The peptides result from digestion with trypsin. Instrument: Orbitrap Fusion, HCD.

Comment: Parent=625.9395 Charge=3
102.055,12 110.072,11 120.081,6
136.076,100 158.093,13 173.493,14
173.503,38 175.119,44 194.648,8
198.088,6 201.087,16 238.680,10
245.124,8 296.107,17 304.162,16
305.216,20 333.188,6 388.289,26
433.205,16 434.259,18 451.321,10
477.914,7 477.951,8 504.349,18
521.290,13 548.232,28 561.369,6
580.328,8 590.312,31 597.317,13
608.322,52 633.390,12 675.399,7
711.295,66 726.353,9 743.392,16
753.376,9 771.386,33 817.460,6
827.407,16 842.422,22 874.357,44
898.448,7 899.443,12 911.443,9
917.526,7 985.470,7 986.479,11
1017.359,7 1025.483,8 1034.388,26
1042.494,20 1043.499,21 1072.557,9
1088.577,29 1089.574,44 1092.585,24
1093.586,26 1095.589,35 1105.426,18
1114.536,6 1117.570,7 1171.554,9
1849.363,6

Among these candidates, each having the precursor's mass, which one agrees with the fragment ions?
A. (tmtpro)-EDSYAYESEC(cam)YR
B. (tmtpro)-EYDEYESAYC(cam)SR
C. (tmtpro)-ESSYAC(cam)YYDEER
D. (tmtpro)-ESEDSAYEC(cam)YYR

(C)
Matched b and y fragment ions: 2 for A, 3 for B, 13 for C and 3 for D.

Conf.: high, 99%
Assigned peaks: [(102.055, "Imm-E"), (136.076, "Imm-Y"), (158.093, "y1-NH3"), (175.119, "y1"), (304.162, "y2"), (305.216, "intact tag"), (433.205, "y3"), (434.259, "b1"), (521.290, "b2"), (548.232, "y4"), (580.328, "a3"), (590.312, "b3-H2O"), (608.322, "b3"), (711.295, "y5"), (743.392, "a4"), (753.376, "b4-H2O"), (771.386, "b4"), (842.422, "b5"), (874.357, "y6"), (1017.359, "y7-NH3"), (1034.388, "y7"), (1105.426, "y8")]